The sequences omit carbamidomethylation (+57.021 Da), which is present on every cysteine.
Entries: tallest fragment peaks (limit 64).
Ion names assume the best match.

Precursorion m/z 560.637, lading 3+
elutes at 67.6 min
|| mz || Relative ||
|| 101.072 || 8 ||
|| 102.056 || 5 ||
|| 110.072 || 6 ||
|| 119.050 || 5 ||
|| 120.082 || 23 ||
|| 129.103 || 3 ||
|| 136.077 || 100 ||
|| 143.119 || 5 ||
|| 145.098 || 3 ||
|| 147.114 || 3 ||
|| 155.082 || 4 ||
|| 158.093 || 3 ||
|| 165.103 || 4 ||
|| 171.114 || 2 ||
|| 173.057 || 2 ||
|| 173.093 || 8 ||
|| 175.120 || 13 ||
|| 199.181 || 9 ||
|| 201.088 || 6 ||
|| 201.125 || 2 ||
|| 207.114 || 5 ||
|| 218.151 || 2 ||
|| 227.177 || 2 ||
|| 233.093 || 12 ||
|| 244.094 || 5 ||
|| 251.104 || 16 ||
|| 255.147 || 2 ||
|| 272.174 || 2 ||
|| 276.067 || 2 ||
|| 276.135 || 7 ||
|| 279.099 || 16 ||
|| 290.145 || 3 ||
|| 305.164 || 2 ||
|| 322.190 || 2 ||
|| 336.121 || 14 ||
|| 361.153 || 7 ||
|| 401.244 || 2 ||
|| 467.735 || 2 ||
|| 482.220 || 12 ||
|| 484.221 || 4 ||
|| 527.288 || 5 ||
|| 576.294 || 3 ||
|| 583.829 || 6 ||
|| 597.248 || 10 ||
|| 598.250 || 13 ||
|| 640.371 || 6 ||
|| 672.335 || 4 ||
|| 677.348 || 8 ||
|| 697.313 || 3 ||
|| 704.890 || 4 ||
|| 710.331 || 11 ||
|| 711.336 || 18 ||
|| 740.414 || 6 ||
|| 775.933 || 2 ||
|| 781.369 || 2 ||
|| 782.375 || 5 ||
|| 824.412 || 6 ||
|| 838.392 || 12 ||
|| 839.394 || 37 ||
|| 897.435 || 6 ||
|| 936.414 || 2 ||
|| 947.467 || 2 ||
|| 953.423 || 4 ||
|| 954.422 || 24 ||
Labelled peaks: 102.056 is a1, 110.072 is immonium H, 136.077 is immonium Y, 158.093 is y1-NH3, 173.093 is a2, 175.120 is y1, 201.088 is b2, 255.147 is y2-NH3, 272.174 is y2, 401.244 is y6(2+), 527.288 is y8(2+), 583.829 is y9(2+), 640.371 is y10(2+), 704.890 is y11(2+), 740.414 is y12(2+), 775.933 is y13(2+)
Interpretation: EAAELLHDRYPLPR
Match probability: 0.99
PTMs: none
Molecular formula: C75H118N22O22
Matched intensity: 33%
Backbone bonds with an ion: 9 of 13
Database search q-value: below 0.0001
Organism: Candida albicans
Measured neutral mass: 1678.889 Da
Order taken from the database: H7-D8, R9-L12

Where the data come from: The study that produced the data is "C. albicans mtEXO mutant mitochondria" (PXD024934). organism=Candida albicans. Recorded for this sample: material: isolated mitochondria; extract: FASP trypsin digest. Proteolytic enzyme: trypsin. The spectra come from LTQ Orbitrap Elite, and fragmentation was by HCD.